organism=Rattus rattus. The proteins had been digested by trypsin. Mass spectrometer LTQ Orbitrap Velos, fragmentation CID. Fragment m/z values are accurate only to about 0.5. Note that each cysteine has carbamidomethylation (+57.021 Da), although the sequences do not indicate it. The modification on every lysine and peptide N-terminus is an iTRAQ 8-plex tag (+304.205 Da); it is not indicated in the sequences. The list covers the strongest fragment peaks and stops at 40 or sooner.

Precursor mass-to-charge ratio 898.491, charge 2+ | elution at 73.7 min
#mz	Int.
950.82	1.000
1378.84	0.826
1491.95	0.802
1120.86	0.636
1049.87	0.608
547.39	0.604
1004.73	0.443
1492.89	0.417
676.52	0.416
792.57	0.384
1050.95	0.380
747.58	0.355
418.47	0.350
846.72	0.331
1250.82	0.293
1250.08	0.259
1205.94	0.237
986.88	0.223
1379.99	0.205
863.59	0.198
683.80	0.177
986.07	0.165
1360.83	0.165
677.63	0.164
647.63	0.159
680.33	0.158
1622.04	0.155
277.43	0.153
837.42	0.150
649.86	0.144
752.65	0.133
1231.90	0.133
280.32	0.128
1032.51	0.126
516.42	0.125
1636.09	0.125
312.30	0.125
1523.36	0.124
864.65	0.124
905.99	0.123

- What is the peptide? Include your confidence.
  IEEAVSAFEELVR, probability 0.99

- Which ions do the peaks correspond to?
  418.47 -> b1 | 516.42 -> y4 | 547.39 -> b2 | 676.52 -> b3 | 677.63 -> b3 iso1 | 747.58 -> b4 | 792.57 -> y6 | 846.72 -> b5 | 863.59 -> y7 | 864.65 -> y7 iso1 | 950.82 -> y8 | 1004.73 -> b7 | 1049.87 -> y9 | 1050.95 -> y9 iso1 | 1120.86 -> y10 | 1360.83 -> y12-18 | 1378.84 -> y12 | 1379.99 -> y12 iso1 | 1622.04 -> b12

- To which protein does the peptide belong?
  Aspartate-beta-hydroxylase (Asph, A0ABK0M848, Rattus norvegicus), residues 351 to 363; the same sequence is also encoded elsewhere (other genes: 1).

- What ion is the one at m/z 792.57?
  m/z 792.57 is due to y6, that is, the last 6 residues (FEELVR), charge 1+.

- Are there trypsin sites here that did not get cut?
  Count: 0.